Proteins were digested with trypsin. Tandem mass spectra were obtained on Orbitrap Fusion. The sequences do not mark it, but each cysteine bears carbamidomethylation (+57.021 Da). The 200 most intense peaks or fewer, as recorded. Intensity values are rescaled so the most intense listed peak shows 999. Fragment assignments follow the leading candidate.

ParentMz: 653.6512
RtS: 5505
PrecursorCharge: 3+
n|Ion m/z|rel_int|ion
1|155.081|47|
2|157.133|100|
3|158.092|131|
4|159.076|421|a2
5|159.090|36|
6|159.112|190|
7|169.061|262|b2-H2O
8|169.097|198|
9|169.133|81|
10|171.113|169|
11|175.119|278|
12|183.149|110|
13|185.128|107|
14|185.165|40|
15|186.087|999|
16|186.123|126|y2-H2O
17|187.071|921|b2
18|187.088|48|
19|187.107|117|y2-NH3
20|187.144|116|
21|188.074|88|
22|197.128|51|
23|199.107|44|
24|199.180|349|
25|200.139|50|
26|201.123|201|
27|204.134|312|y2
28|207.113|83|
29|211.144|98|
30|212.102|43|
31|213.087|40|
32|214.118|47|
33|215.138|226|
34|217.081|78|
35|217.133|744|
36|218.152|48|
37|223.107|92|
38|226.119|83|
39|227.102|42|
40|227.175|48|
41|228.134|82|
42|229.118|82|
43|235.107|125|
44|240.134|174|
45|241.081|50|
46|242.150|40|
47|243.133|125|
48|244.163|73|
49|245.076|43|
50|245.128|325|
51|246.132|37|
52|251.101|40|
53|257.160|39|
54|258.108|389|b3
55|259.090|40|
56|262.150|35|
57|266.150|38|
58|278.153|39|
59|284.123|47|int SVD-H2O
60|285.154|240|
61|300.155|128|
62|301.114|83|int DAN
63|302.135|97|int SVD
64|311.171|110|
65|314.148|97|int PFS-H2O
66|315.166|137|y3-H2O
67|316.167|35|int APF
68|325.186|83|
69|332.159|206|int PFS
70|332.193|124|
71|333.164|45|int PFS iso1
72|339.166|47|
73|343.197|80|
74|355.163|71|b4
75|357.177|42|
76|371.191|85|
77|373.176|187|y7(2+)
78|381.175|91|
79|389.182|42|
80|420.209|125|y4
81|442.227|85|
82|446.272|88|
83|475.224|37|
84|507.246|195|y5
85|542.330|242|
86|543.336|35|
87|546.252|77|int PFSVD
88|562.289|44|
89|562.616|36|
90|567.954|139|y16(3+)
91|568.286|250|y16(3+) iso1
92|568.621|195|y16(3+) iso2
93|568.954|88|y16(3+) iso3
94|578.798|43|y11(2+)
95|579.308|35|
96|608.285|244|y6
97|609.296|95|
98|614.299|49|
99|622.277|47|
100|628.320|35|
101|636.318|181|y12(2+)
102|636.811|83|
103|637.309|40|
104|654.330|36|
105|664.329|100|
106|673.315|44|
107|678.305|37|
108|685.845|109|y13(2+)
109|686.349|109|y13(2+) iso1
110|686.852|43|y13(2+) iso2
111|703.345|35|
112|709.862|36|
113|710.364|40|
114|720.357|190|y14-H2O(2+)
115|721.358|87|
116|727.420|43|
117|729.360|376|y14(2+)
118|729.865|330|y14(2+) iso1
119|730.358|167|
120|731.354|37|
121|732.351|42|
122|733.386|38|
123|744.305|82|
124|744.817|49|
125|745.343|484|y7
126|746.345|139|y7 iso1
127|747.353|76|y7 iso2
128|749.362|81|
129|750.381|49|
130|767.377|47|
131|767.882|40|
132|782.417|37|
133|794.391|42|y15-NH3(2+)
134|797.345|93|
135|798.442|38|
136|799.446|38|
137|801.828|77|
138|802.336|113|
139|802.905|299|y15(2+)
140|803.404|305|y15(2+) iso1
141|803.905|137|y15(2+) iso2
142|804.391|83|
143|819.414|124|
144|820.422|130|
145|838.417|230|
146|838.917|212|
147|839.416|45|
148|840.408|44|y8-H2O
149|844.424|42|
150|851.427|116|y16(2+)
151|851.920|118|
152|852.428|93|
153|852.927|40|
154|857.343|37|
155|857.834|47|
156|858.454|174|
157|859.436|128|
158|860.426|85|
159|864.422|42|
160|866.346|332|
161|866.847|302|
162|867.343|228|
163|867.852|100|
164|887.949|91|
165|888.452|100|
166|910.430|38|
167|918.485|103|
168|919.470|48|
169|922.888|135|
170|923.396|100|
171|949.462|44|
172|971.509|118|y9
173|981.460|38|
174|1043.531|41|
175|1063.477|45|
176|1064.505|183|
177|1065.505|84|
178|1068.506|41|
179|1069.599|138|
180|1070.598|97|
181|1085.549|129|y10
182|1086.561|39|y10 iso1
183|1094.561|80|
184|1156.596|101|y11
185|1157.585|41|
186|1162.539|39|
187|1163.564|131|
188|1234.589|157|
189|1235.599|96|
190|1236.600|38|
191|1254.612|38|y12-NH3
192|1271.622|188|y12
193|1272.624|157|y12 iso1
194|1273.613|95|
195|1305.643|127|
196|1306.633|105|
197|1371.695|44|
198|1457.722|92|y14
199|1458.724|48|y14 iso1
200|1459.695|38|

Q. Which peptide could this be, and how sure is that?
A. GEAPFSVDANLLHTSSEGK
ID confidence: near certain, 99%